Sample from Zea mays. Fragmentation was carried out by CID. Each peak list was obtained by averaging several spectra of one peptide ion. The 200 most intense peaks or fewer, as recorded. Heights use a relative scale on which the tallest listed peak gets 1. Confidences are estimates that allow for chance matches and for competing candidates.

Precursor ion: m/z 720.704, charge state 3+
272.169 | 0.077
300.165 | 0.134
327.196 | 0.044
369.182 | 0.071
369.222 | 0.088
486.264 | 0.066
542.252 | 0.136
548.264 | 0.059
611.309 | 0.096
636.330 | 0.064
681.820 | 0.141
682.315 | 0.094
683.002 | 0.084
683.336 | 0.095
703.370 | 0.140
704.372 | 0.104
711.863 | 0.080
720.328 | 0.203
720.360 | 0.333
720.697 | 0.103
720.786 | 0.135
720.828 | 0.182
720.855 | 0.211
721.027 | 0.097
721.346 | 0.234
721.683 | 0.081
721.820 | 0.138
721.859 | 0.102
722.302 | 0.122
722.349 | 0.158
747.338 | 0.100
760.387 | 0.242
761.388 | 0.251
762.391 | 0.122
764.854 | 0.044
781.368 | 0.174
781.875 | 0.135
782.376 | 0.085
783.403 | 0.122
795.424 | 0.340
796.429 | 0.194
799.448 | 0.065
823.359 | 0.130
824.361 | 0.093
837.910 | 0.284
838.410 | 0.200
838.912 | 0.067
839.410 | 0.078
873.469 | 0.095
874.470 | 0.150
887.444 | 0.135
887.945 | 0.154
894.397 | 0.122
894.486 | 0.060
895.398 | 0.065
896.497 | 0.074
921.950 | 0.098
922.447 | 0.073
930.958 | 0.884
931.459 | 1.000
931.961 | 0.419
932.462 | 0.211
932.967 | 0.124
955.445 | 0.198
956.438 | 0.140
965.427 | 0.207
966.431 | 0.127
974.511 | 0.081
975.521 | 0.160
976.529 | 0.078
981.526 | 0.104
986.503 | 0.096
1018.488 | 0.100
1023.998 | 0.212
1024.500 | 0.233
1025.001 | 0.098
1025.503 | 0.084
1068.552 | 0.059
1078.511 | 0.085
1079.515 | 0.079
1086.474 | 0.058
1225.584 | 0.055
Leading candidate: IWSVLAQHFIAAGSHHEEK
Probability correct: 0.99
Mods: none
Elemental formula: C99H146N28O27
Monoisotopic mass: 2159.0912 Da
Matched intensity: 53%
Explained peaks: a2 (272.169); b2 (300.165); b4 (486.264); y4 (542.252); y12^2 (681.820); y12^2 M+1 (682.315); y18^3 (683.002); y18^3 M+1 (683.336); prec^3 (720.697); y14^2 (781.368); y14^2 M+1 (781.875); y14^2 M+2 (782.376); y7 (823.359); y7 M+1 (824.361); y15^2 (837.910); y15^2 M+1 (838.410); y15^2 M+2 (838.912); y15^2 M+3 (839.410); y16^2 (887.444); y16^2 M+1 (887.945); y8 (894.397); y8 M+1 (895.398); y17-18^2 (921.950); y17-18^2 M+1 (922.447); y17^2 (930.958); y17^2 M+1 (931.459); y17^2 M+2 (931.961); y17^2 M+3 (932.462); y9 (965.427); y9 M+1 (966.431); y18^2 (1023.998); y18^2 M+1 (1024.500); y18^2 M+2 (1025.001); y18^2 M+3 (1025.503); y10 (1078.511); y10 M+1 (1079.515); y11 (1225.584)